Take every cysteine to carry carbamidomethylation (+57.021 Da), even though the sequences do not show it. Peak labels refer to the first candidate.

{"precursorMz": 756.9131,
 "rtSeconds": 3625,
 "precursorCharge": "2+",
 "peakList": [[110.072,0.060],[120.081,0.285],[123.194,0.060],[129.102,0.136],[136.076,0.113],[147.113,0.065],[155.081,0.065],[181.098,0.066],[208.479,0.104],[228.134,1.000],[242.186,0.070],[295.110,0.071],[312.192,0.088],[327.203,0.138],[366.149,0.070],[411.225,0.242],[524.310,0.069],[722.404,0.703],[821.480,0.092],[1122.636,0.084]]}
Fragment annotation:
y1 +K: 147.113
y3 +YT: 411.225
y4 +I: 524.310
y6 +PT: 722.404
y7 +V: 821.480
b2 +IN: 228.134
b3 +V: 327.203
y1-18: 129.102
int. FM[+15.9949]: 295.110
int. PTI: 312.192
int. FM[+15.9949]A: 366.149
Imm-F: 120.081
Imm-Y: 136.076
Peptide: INVFM[+15.9949]AVPTIYTK (confidence 0.99)
Modified residues: oxidation on M5 | Molecular formula: C71H113N15O19S | Theoretical neutral mass: 1511.8058 Da | Mass error: +3.9 ppm | Matched intensity: 86% | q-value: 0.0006 | Measured neutral mass: 1511.812 Da | Residues the ladder does not order: I1-N2, F4-A6, P8-T9, Y11-T12

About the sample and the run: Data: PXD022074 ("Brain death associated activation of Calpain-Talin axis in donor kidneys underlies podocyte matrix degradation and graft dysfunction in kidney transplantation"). The sample was prepared from Homo sapiens. Sample details: run type: fraction series; material: kidney cortex biopsy, pooled; fraction: gel slice 12. Cleaved with trypsin. Recorded on Q Exactive HF.